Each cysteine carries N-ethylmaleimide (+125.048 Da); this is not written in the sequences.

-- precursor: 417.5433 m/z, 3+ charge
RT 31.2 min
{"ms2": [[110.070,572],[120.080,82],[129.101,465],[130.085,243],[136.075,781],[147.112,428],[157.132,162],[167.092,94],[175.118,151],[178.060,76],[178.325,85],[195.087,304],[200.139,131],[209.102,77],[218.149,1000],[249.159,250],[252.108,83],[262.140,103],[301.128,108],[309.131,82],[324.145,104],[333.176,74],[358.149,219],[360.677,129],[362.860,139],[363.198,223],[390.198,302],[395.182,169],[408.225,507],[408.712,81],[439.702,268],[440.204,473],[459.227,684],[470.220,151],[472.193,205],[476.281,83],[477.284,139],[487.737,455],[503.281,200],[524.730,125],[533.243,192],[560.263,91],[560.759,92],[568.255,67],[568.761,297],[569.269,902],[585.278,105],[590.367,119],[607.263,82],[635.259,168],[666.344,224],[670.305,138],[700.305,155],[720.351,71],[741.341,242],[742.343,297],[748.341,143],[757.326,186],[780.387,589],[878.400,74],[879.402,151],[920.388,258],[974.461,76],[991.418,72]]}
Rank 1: IYGHNYLGDAK
Confidence: secure, 99%
Runners-up: none in contention
Calculated monoisotopic mass: 1249.6091 Da; Intensity explained: 60%; Measured neutral mass: 1249.608 Da
Identified fragments:
| m/z | ion |
|---|---|
| 110.070 | H immonium |
| 129.101 | y1-H2O |
| 130.085 | y1-NH3 |
| 136.075 | Y immonium |
| 147.112 | y1 |
| 167.092 | y3++ |
| 195.087 | internal GH |
| 200.139 | y2-H2O |
| 218.149 | y2 |
| 249.159 | a2 |
| 252.108 | internal HN |
| 309.131 | internal GHN |
| 333.176 | y3 |
| 358.149 | internal YGH |
| 390.198 | y4 |
| 459.227 | y8++ |
| 472.193 | internal YGHN |
| 487.737 | y9++ |
| 503.281 | y5 |
| 560.263 | y10-H2O++ |
| 560.759 | y10-NH3++ |
| 568.255 | b5-NH3 |
| 569.269 | y10++ |
| 585.278 | b5 |
| 666.344 | y6 |
| 748.341 | b6 |
| 780.387 | y7 |
| 974.461 | y9 |

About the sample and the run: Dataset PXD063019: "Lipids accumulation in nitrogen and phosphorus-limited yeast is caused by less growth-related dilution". Organisms in this study: Yarrowia lipolytica and Rhodotorula toruloides. Proteolysis was carried out with trypsin. The experiment used HCD for fragmentation.